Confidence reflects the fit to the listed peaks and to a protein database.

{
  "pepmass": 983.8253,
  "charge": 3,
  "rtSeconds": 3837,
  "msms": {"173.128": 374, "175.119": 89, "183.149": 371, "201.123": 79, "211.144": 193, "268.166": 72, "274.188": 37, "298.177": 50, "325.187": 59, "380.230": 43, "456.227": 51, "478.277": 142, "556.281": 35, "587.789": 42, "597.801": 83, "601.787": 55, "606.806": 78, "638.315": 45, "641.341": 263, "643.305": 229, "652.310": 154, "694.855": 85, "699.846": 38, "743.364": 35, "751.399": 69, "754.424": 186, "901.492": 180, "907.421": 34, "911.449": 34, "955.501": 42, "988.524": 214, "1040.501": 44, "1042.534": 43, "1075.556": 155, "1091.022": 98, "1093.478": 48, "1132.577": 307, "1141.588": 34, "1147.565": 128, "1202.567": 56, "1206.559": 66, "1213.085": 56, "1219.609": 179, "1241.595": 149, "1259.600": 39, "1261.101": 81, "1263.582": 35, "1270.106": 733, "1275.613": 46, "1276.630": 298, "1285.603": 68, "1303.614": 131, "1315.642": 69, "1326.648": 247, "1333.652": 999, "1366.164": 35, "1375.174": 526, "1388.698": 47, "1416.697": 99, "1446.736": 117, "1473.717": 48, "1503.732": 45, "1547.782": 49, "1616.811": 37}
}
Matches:
#1 SIPLGGMLTRESC(+57.02)TIGGSGSSFIYGFVR (99%)
Bond coverage: 22 of 27
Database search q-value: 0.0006
From protein: Proteasome subunit beta (Prosbeta1, Q95SA6)
Location: 128-155
Taxon: Drosophila melanogaster
Precursor neutral mass: 2948.454 Da
Termini: one end was not made by the enzyme
Fragment matches:
173.13 → a2
175.12 → y1
183.15 → internal-IP-CO
201.12 → b2
211.14 → internal-IP
268.17 → internal-PLG
274.19 → y2
298.18 → b3
325.19 → internal-PLGG
456.23 → internal-PLGGM
478.28 → y4
641.34 → y5
743.36 → b14-H2O(2+)
754.42 → y6
901.49 → y7
988.52 → y8
1040.50 → y19(2+)
1075.56 → y9
1091.02 → y20(2+)
1132.58 → y10
1147.57 → y21(2+)
1213.09 → y22(2+)
1219.61 → y11
1241.60 → y23(2+)
1259.60 → y12-NH3
1261.10 → y24-H2O(2+)
1270.11 → y24(2+)
1276.63 → y12
1315.64 → y13-H2O
1326.65 → y25(2+)
1333.65 → y13
1366.16 → y26-H2O(2+)
1375.17 → y26(2+)
1446.74 → y14
1503.73 → b14
1547.78 → y15
1616.81 → b15

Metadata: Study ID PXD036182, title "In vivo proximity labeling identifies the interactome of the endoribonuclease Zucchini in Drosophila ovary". This one is from Drosophila melanogaster. Recorded for this sample: material: ovary; genotype: transgenic Zucchini-TurboID; treatment: bait: Zucchini-TurboID; extract: streptavidin-enriched biotinylated peptides. The digestion used trypsin. The instrument in this experiment was Orbitrap Eclipse; ions were fragmented by HCD.